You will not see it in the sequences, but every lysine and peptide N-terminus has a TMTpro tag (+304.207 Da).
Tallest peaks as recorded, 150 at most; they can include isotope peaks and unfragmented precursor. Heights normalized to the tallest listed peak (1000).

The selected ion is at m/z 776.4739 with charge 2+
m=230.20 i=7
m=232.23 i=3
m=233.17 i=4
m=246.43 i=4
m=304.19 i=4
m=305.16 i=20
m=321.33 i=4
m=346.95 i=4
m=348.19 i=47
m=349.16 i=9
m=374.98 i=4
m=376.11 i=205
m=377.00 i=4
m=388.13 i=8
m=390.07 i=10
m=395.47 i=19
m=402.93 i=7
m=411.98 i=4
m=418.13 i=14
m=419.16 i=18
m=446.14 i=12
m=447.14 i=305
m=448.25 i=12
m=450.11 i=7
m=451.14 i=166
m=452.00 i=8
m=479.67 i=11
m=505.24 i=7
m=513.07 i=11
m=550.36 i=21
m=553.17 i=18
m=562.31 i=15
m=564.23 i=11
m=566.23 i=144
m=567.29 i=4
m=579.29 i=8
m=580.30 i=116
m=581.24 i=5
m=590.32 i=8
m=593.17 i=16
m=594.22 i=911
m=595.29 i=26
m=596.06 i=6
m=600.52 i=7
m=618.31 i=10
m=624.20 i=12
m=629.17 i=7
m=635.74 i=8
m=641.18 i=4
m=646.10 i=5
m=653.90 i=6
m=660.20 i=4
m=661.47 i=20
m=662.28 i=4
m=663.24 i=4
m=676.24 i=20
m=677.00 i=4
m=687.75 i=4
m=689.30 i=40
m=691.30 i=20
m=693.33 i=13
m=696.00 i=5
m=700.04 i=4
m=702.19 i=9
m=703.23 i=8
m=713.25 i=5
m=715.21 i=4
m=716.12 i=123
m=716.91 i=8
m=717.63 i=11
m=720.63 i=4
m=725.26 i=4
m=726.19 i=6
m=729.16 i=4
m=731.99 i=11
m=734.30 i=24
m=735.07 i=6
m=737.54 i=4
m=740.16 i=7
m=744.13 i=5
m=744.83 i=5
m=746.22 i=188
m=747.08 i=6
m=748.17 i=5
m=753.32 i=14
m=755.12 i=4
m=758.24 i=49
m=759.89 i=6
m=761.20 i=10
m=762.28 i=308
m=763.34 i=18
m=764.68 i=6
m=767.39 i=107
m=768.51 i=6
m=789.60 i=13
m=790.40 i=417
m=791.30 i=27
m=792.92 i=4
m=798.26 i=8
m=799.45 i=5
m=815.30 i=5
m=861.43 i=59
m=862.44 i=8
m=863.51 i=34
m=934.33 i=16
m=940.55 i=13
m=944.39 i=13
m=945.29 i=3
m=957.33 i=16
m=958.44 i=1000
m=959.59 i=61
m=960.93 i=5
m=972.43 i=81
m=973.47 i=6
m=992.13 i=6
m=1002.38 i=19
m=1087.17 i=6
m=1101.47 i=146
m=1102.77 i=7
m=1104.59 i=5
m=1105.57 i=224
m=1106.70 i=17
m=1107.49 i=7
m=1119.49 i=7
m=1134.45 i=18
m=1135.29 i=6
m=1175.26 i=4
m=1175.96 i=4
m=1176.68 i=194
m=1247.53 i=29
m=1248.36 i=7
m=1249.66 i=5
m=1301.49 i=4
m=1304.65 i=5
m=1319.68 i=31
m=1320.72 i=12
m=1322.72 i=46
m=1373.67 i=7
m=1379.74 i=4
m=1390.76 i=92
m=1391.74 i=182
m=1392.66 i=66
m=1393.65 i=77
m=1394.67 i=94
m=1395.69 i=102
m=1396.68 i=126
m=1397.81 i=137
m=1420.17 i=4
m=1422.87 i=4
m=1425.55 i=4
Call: AAFPAPIEK
Certainty: 0.99
PTMs: only the fixed ones | Molecular formula: C61[13C]14H120N12[15N]4O18 | Explained intensity: 67% | Bonds covered: 7 of 8 | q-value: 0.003 | Precursor neutral mass: 1550.933 Da | Residues whose order the peaks leave open: P6-I7
Assignments:
* 958.44 = y6
* 594.22 = b3
* 790.40 = y4
* 762.28 = b5
* 447.14 = b2
* 1105.57 = y7
* 376.11 = b1
* 1176.68 = y8
* 451.14 = y1
* 1101.47 = b8
* 566.23 = a3
* 580.30 = y2
* 767.39 = precursor-H2O++
* 972.43 = b7
* 959.59 = y6 isotope
* 861.43 = y5
* 348.19 = a1
* 791.30 = y4 isotope
* 595.29 = b3 isotope
* 734.30 = a5
* 676.24 = y3-NH3
* 763.34 = b5 isotope
* 1106.70 = y7 isotope
* 448.25 = b2 isotope
* 452.00 = y1 isotope
* 862.44 = y5 isotope
* 973.47 = b7 isotope
* 581.24 = y2 isotope
* 377.00 = b1 isotope

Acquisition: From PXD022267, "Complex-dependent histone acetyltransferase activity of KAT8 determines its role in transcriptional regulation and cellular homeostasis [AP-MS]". Taxon: Homo sapiens. Conditions of this sample: strain: THP-1; material: cells, anti-FLAG immunoprecipitate; treatment: anti-FLAG pull-down; mixed bait: parental, FLAG-KANSL2, FLAG-KANSL3, FLAG-KAT8. Proteins were proteolysed with trypsin. Mass spectrometer Orbitrap Fusion Lumos, fragmentation CID. Fragment tolerance: 0.5 m/z.